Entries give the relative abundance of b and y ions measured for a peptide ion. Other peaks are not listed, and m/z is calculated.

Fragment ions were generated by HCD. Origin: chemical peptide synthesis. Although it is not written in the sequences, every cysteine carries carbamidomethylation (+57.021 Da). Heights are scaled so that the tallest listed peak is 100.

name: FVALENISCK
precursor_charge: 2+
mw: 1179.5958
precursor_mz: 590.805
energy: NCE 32
mz_array: [147.11, 247.14, 307.14, 318.18, 394.18, 432.22, 507.26, 621.30, 750.35, 863.43, 934.47, 1033.53]
intensity_array: [4.0, 50.0, 12.0, 23.0, 30.0, 1.0, 8.0, 19.0, 31.0, 26.0, 100.0, 6.0]
ann: ["y1", "b2", "y2", "b3", "y3", "y7^2+", "y4", "y5", "y6", "y7", "y8", "y9"]

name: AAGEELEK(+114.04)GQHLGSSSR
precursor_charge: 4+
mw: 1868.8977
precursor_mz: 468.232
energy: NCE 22
mz_array: [143.08, 200.10, 372.19, 390.87, 433.88, 436.22, 458.19, 464.73, 471.58, 493.24, 514.59, 557.61, 571.27, 576.62, 585.80, 600.29, 606.32, 650.32, 706.87, 771.39]
intensity_array: [14.0, 1.0, 2.0, 3.0, 1.0, 1.0, 2.0, 10.0, 3.0, 5.0, 4.0, 5.0, 4.0, 100.0, 11.0, 42.0, 2.0, 10.0, 9.0, 7.0]
ann: ["b2", "b3", "y7^2+", "y10^3+", "y11^3+", "y4", "b5", "y9^2+", "y12^3+", "y5", "y13^3+", "y14^3+", "b6", "y15^3+", "y10^2+", "y16^3+", "y6", "y11^2+", "y12^2+", "y13^2+"]

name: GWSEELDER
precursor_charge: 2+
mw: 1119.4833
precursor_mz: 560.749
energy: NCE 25
mz_array: [175.12, 244.11, 304.16, 331.14, 419.19, 439.20, 460.18, 532.24, 532.27, 589.23, 661.32, 790.36, 877.39]
intensity_array: [3.0, 70.0, 16.0, 7.0, 11.0, 5.0, 2.0, 2.0, 15.0, 1.0, 22.0, 20.0, 100.0]
ann: ["y1", "b2", "y2", "b3", "y3", "y7^2+", "b4", "y8^2+", "y4", "b5", "y5", "y6", "y7"]

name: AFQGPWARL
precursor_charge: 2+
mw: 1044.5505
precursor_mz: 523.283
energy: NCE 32
mz_array: [132.10, 219.11, 288.20, 321.69, 347.17, 359.24, 404.19, 414.23, 545.32, 642.37, 699.39, 827.45, 974.52]
intensity_array: [7.0, 15.0, 6.0, 13.0, 5.0, 17.0, 3.0, 2.0, 8.0, 40.0, 100.0, 50.0, 1.0]
ann: ["y1", "b2", "y2", "y5^2+", "b3", "y3", "b4", "y7^2+", "y4", "y5", "y6", "y7", "y8"]

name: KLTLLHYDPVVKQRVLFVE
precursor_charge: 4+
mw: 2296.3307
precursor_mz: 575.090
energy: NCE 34
mz_array: [148.06, 242.19, 247.13, 353.73, 394.20, 435.27, 456.32, 492.78, 509.81, 541.31, 559.34, 564.67, 569.40, 576.99, 590.84, 597.69, 635.39, 640.37, 657.40, 684.41, 686.06, 706.46, 714.91, 717.43, 723.75, 762.45, 796.45, 864.98, 869.52, 890.51, 896.04, 952.58, 984.55, 1018.60, 1026.11, 1117.67, 1180.67]
intensity_array: [100.0, 5.0, 20.0, 9.0, 2.0, 3.0, 3.0, 40.0, 4.0, 14.0, 3.0, 4.0, 10.0, 1.0, 15.0, 7.0, 19.0, 4.0, 12.0, 21.0, 2.0, 7.0, 2.0, 3.0, 2.0, 2.0, 2.0, 1.0, 2.0, 6.0, 1.0, 5.0, 15.0, 5.0, 7.0, 2.0, 1.0]
ann: ["y1", "b2", "y2", "b6^2+", "y3", "b7^2+", "b4", "b8^2+", "y8^2+", "b9^2+", "y9^2+", "b14^3+", "b5", "y14^3+", "b10^2+", "b15^3+", "b16^3+", "b11^2+", "y11^2+", "b17^3+", "y17^3+", "b6", "y12^2+", "b18^3+", "y18^3+", "y6", "y13^2+", "y14^2+", "b7", "y7", "b15^2+", "b16^2+", "b8", "y8", "b17^2+", "y9", "b10"]

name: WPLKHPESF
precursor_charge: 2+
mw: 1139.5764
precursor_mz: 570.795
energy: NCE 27
mz_array: [166.09, 253.12, 284.14, 397.22, 429.23, 444.74, 477.76, 479.21, 488.26, 525.32, 616.27, 662.38, 744.37, 857.45, 888.47, 954.50, 975.50]
intensity_array: [27.1, 42.4, 11.9, 8.5, 3.4, 28.8, 100.0, 57.6, 23.7, 11.9, 15.3, 10.2, 13.6, 37.3, 11.9, 71.2, 3.4]
ann: ["y1", "y2", "b2", "b3", "y7^2+", "b7^2+", "y8^2+", "y4", "b8^2+", "b4", "y5", "b5", "y6", "y7", "b7", "y8", "b8"]

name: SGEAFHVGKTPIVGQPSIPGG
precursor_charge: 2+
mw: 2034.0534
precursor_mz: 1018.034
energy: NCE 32
mz_array: [145.06, 230.11, 274.10, 343.20, 345.14, 492.21, 527.28, 612.82, 629.27, 662.36, 690.87, 728.34, 754.90, 785.36, 803.42, 811.43, 846.94, 881.49, 903.48, 913.45, 1014.50, 1111.55, 1224.64, 1323.71, 1380.73, 1508.79, 1805.95]
intensity_array: [3.0, 100.0, 6.0, 8.0, 6.0, 3.0, 17.0, 3.0, 32.0, 5.0, 3.0, 32.0, 20.0, 8.0, 3.0, 3.0, 7.0, 2.0, 4.0, 7.0, 11.0, 2.0, 8.0, 11.0, 5.0, 18.0, 3.0]
ann: ["b2", "y3", "b3", "y4", "b4", "b5", "y6", "b12^2+", "b6", "b13^2+", "b14^2+", "b7", "b15^2+", "b8", "b16^2+", "y9", "b17^2+", "y18^2+", "b18^2+", "b9", "b10", "b11", "b12", "b13", "b14", "b15", "b18"]

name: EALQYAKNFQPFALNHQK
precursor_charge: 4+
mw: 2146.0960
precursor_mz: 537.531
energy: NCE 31
mz_array: [147.11, 201.09, 275.17, 318.84, 320.18, 355.70, 412.23, 429.24, 442.23, 477.76, 491.27, 514.94, 526.27, 533.27, 541.79, 569.30, 605.29, 611.98, 615.32, 639.36, 672.35, 676.33, 710.39, 771.91, 853.44, 857.46, 918.47, 954.52, 1065.54]
intensity_array: [8.0, 12.0, 9.0, 7.0, 5.0, 8.0, 15.0, 8.0, 3.0, 100.0, 6.0, 7.0, 27.0, 19.0, 3.0, 13.0, 3.0, 3.0, 3.0, 29.0, 5.0, 2.0, 62.0, 7.0, 5.0, 27.0, 2.0, 54.0, 3.0]
ann: ["y1", "b2", "y2", "y8^3+", "y5^2+", "y6^2+", "y3", "y7^2+", "b4", "y8^2+", "y12^3+", "y13^3+", "y4", "b9^2+", "y9^2+", "y14^3+", "b5", "y15^3+", "y10^2+", "y5", "y11^2+", "b6", "y6", "y13^2+", "y14^2+", "y7", "b8", "y8", "b9"]